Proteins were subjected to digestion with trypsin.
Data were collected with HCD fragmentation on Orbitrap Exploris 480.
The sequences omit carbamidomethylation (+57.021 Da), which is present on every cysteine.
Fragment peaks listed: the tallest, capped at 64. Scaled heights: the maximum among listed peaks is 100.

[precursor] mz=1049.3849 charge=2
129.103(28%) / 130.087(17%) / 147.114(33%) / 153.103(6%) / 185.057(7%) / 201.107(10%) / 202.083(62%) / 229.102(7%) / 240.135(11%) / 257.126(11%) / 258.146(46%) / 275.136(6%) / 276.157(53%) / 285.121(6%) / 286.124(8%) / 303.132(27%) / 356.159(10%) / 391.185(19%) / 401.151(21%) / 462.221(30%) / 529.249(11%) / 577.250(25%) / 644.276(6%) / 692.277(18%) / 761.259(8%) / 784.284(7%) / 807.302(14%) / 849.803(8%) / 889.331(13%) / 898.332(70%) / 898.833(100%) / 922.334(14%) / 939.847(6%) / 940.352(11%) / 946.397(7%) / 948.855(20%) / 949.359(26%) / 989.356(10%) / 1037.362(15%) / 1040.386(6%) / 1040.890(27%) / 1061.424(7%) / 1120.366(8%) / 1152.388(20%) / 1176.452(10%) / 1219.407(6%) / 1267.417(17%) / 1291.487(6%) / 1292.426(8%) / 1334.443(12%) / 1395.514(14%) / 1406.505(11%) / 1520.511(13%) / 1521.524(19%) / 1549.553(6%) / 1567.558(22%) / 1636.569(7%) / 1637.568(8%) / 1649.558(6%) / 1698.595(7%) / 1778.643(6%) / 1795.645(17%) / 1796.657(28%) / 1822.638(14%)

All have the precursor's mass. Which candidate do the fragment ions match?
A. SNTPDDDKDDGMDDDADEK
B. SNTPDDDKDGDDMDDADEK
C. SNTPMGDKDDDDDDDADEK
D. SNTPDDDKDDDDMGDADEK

Best fit: C
b and y ions matched: 20 for A, 18 for B, 29 for C and 16 for D.

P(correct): 0.99
Fragment ions:
- 147.114: y1
- 276.157: y2
- 391.185: y3
- 462.221: y4
- 577.250: y5
- 692.277: y6
- 807.302: y7
- 922.334: y8
- 1037.362: y9
- 1152.388: y10
- 1267.417: y11
- 1395.514: y12
- 1567.558: y14
- 784.284: y14²⁺
- 1698.595: y15
- 849.803: y15²⁺
- 1795.645: y16
- 898.332: y16²⁺
- 948.855: y17²⁺
- 202.083: b2
- 303.132: b3
- 946.397: b9
- 1061.424: b10
- 1176.452: b11
- 1291.487: b12
- 1406.505: b13
- 1521.524: b14
- 1636.569: b15
- 1822.638: b17
- 129.103: y1-H2O
- 130.087: y1-NH3
- 258.146: y2-H2O
- 1549.553: y14-H2O
- 1778.643: y16-NH3
- 889.331: y16-H2O²⁺
- 939.847: y17-H2O²⁺
- 940.352: y17-NH3²⁺
- 185.057: b2-NH3
- 285.121: b3-H2O
- 275.136: a3
- 1040.386: p-H2O²⁺
- 1040.890: p-NH3²⁺
- 201.107: int. PM-CO
- 229.102: int. PM
- 286.124: int. PMG
- 401.151: int. PMGD
- 529.249: int. PMGDK
- 644.276: int. PMGDKD
- 898.833: y16²⁺+i
- 949.359: y17²⁺+i
- 1637.568: b15+i
- 1796.657: y16+i